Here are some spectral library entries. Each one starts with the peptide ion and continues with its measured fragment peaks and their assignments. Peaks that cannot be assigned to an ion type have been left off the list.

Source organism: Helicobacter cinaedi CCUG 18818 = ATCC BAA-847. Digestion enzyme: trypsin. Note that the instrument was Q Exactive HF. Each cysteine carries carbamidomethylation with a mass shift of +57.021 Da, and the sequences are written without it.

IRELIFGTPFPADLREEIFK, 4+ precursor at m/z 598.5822
120.08  100 [imm(F)]; 129.10  22 [y1-H2O]; 130.09  17 [y1-NH3]; 141.10  4 [internal PA-CO];
147.11  27 [y1]; 169.10  6 [internal PA]; 205.10  5 [internal FG]; 217.13  55 [internal PF-CO];
245.13  20 [internal PF]; 253.17  5 [b2-NH3]; 284.12  14 [internal PAD]; 294.18  20 [y2];
399.23  13 [b3]; 467.77  37 [y7++]; 484.32  12 [a4]; 512.32  36 [b4];
528.28  6 [internal LREE]; 609.33  80 [y10++]; 625.40  64 [b5]; 682.86  23 [y11++];
731.39  24 [y12++]; 744.48  8 [a6]; 755.45  6 [b6-NH3]; 772.47  24 [b6];
829.49  27 [b7]; 902.54  7 [a8]; 930.53  11 [b8]; 934.53  20 [y7];
1049.56  6 [y8]; 1120.60  7 [y9]; 1199.65  7 [y10-H2O]; 1217.65  49 [y10]
Confidence in the match: confident

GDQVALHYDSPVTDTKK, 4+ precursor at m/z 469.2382
101.07  15 [imm(Q)]; 110.07  35 [imm(H)]; 129.10  100 [y1-H2O]; 130.09  18 [y1-NH3];
136.08  41 [imm(Y)]; 145.06  9 [a2]; 147.11  25 [y1]; 173.06  15 [b2];
237.14  5 [y4-H2O++]; 275.21  14 [y2]; 301.12  5 [b3]; 322.19  5 [internal ALH];
376.26  15 [y3]; 491.28  12 [y4]; 503.18  5 [internal HYDS]; 574.32  8 [y5-H2O];
592.33  47 [y5]; 645.82  5 [y11++]; 673.39  5 [y6-H2O]; 691.40  10 [y6]
Confidence in the match: confident